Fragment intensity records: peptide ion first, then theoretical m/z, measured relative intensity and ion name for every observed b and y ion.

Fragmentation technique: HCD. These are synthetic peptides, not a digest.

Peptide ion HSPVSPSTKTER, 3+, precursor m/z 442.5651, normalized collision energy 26
[225.098,896] (b2), [405.209,342] (y3), [409.722,343] (y7²⁺), [453.238,376] (y8²⁺), [502.772,111] (y9²⁺), [508.251,140] (b5), [533.304,123] (y4), [551.299,999] (y10²⁺)
[594.815,651] (y11²⁺), [634.352,91] (y5), [818.437,322] (y7), [905.469,377] (y8)

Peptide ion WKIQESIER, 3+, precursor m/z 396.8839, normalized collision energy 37
[158.094,131] (b2²⁺), [175.119,999] (y1), [209.126,25] (y3²⁺), [214.636,9] (b3²⁺), [304.162,694] (y2), [315.182,39] (b2), [381.193,42] (y6²⁺), [417.246,480] (y3)
[428.266,61] (b3), [443.245,6] (b7²⁺), [501.783,20] (y8²⁺), [504.278,754] (y4), [556.324,6] (b4), [633.320,297] (y5), [761.379,381] (y6), [874.463,182] (y7)

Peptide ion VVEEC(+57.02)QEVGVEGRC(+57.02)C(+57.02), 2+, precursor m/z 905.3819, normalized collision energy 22
[179.048,25] (y1), [199.144,89] (b2), [328.187,74] (b3), [339.079,158] (y2), [457.229,85] (b4), [495.180,61] (y3), [552.202,472] (y4), [617.260,73] (b5)
[677.271,54] (y11²⁺), [681.244,607] (y5), [736.346,10] (b13²⁺), [741.792,127] (y12²⁺), [745.319,109] (b6), [780.313,109] (y6), [806.313,447] (y13²⁺), [816.361,159] (b14²⁺)
[837.334,999] (y7), [855.848,36] (y14²⁺), [874.361,325] (b7), [936.403,321] (y8), [973.430,486] (b8), [1030.451,112] (b9), [1065.445,176] (y9), [1129.519,263] (b10)
[1193.504,80] (y10), [1258.562,191] (b11), [1315.583,28] (b12), [1353.534,96] (y11), [1471.685,63] (b13), [1482.577,39] (y12), [1611.620,37] (y13)

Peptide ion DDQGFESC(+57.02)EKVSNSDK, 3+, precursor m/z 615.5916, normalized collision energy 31
[147.113,91] (y1), [231.061,265] (b2), [262.140,37] (y2), [349.172,42] (y3), [359.120,77] (b3), [389.209,18] (y7²⁺), [416.141,61] (b4), [463.215,36] (y4)
[533.745,85] (y9²⁺), [550.247,197] (y5), [563.210,16] (b5), [577.261,422] (y10²⁺), [641.783,404] (y11²⁺), [649.315,106] (y6), [715.317,289] (y12²⁺), [743.828,999] (y13²⁺)
[777.410,66] (y7), [807.857,102] (y14²⁺), [906.453,45] (y8), [1066.483,39] (y9), [1153.515,64] (y10), [1282.558,27] (y11)

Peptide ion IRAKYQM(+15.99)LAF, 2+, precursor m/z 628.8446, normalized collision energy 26
[166.086,101] (y1), [237.123,56] (y2), [270.192,52] (b2), [350.207,27] (y3), [454.245,86] (b7²⁺), [469.325,65] (b4), [494.252,23] (y8²⁺), [510.787,434] (b8²⁺)
[546.305,999] (b9²⁺), [632.388,797] (b5), [760.446,102] (b6), [907.482,72] (b7), [987.497,23] (y8), [1020.566,35] (b8)

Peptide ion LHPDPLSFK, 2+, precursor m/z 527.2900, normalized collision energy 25
[147.113,9] (y1), [251.150,705] (b2), [294.181,6] (y2), [381.213,12] (y3), [402.219,10] (y7²⁺), [463.230,28] (b4), [470.748,127] (y8²⁺), [591.350,180] (y5)
[706.377,10] (y6), [760.399,3] (b7), [803.430,999] (y7), [907.467,8] (b8)

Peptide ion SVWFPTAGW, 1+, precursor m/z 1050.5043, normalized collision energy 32
[187.108,102] (b2), [205.097,159] (y1), [262.119,204] (y2), [333.156,169] (y3), [373.187,464] (b3), [434.203,91] (y4), [520.255,113] (b4), [531.256,999] (y5)
[617.308,17] (b5), [678.325,168] (y6), [718.356,6] (b6), [789.393,23] (b7), [846.414,9] (b8), [864.404,4] (y7)

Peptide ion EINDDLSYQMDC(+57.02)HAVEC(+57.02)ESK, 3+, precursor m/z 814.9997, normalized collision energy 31
[147.113,326] (y1), [234.145,510] (y2), [243.134,311] (b2), [357.177,56] (b3), [363.187,91] (y3), [480.216,119] (y8²⁺), [523.218,376] (y4), [617.745,103] (y10²⁺)
[652.261,440] (y5), [683.265,296] (y11²⁺), [700.315,88] (b6), [747.294,107] (y12²⁺), [751.329,368] (y6), [811.317,71] (b13²⁺), [822.366,455] (y7), [828.826,427] (y13²⁺)
[872.342,999] (y14²⁺), [928.884,232] (y15²⁺), [959.425,245] (y8), [986.398,202] (y16²⁺), [1043.911,117] (y17²⁺), [1100.933,177] (y18²⁺), [1119.456,228] (y9), [1234.483,322] (y10)
[1365.523,330] (y11), [1493.582,116] (y12), [1656.645,90] (y13), [1743.677,51] (y14)

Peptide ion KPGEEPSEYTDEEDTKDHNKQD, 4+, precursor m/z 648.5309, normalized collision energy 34
[134.045,40] (y1), [226.155,115] (b2), [262.103,285] (y2), [271.134,18] (b5²⁺), [283.176,15] (b3), [319.661,61] (b6²⁺), [321.154,40] (y5²⁺), [363.177,71] (b7²⁺)
[378.667,27] (y6²⁺), [390.198,186] (y3), [412.219,124] (b4), [427.698,102] (b8²⁺), [442.715,29] (y7²⁺), [453.532,13] (y11³⁺), [491.874,40] (y12³⁺), [493.239,225] (y8²⁺)
[504.241,148] (y4), [525.557,110] (y13³⁺), [541.262,896] (b5), [550.752,198] (y9²⁺), [559.754,82] (b10²⁺), [579.911,65] (y14³⁺), [615.273,269] (y10²⁺), [617.267,40] (b11²⁺)
[638.314,82] (b6), [641.300,225] (y5), [679.795,451] (y11²⁺), [684.287,33] (y17³⁺), [725.346,394] (b7), [727.301,39] (y18³⁺), [737.308,842] (y12²⁺), [756.327,132] (y6)
[770.316,60] (y19³⁺), [787.832,931] (y13²⁺), [789.323,80] (y20³⁺), [854.389,999] (b8), [869.364,379] (y14²⁺), [884.422,62] (y7), [933.885,78] (y15²⁺), [977.401,47] (y16²⁺)
[985.470,76] (y8), [1017.452,181] (b9), [1100.497,61] (y9), [1229.536,21] (b21²⁺), [1229.539,21] (y10)

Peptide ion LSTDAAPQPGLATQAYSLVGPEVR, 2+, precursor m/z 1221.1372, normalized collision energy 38
[175.119,293] (y1), [201.123,145] (b2), [274.187,540] (y2), [417.198,101] (b4), [488.235,107] (b5), [500.283,236] (y4), [557.304,890] (y5), [559.272,85] (b6)
[656.373,322] (y6), [769.457,195] (y7), [784.384,52] (b8), [829.449,92] (y16²⁺), [856.489,300] (y8), [1019.552,371] (y9), [1090.589,340] (y10), [1218.648,248] (y11)
[1319.695,391] (y12), [1390.733,465] (y13), [1503.817,81] (y14), [1560.838,141] (y15), [1657.891,999] (y16), [1785.902,33] (b18), [1785.949,33] (y17), [1883.002,389] (y18)
[1884.970,109] (b19), [1954.039,20] (y19)

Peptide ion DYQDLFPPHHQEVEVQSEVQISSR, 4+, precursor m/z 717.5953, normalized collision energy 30
[175.119,308] (y1), [349.183,555] (y3), [407.156,117] (b3), [462.267,522] (y4), [522.183,158] (b4), [590.326,999] (y5), [689.394,689] (y6), [782.336,152] (b6)
[818.437,177] (y7), [868.389,516] (b14²⁺), [905.469,533] (y8), [917.923,270] (b15²⁺), [981.953,159] (b16²⁺)

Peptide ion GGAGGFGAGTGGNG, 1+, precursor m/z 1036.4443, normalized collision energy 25
[462.194,492] (y6), [533.231,405] (y7), [575.257,315] (b8), [590.253,999] (y8), [733.326,438] (b10), [737.321,377] (y9), [794.343,391] (y10), [961.412,367] (b13)